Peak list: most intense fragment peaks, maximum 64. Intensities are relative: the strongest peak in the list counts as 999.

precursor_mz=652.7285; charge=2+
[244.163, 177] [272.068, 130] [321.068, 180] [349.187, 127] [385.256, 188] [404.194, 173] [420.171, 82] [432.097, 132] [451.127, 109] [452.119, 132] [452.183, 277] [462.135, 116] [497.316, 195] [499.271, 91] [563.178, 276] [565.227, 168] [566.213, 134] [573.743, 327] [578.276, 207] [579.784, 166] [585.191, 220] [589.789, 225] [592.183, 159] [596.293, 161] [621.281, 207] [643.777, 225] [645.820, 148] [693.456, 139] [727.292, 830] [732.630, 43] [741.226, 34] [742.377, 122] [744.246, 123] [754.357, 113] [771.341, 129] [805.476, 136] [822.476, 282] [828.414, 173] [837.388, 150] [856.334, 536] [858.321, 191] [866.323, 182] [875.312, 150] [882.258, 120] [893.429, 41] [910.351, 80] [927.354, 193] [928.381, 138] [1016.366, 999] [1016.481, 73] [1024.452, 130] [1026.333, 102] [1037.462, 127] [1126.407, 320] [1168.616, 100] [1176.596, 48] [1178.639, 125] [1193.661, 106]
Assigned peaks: 1016.366 y7; 727.292 y5; 856.334 y6; 1126.407 y8-H2O; 244.163 y2; 404.194 y3; 432.097 b3-NH3; 272.068 b2-NH3; 741.226 b5
Match: C[Carbamidomethyl]QC[Carbamidomethyl]EYC[Carbamidomethyl]C[Carbamidomethyl]PK (near certain, 99%)
Formula: C50H77N15O18S4; Error: -2.3 ppm; Intensity explained: 31%; Organism: Mus musculus; Order not shown by the fragments: C1-Q2, P8-K9

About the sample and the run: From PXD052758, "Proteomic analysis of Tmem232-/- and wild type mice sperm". The sample originates from Mus musculus. Sample details: material: sperm from caudal epididymis; time: 8 weeks old; multiplexed genotypes: Tmem232 knockout and wild type. Enzyme: trypsin. Instrument: timsTOF Pro. The software merged each recognised isotope cluster into one peak at charge 1.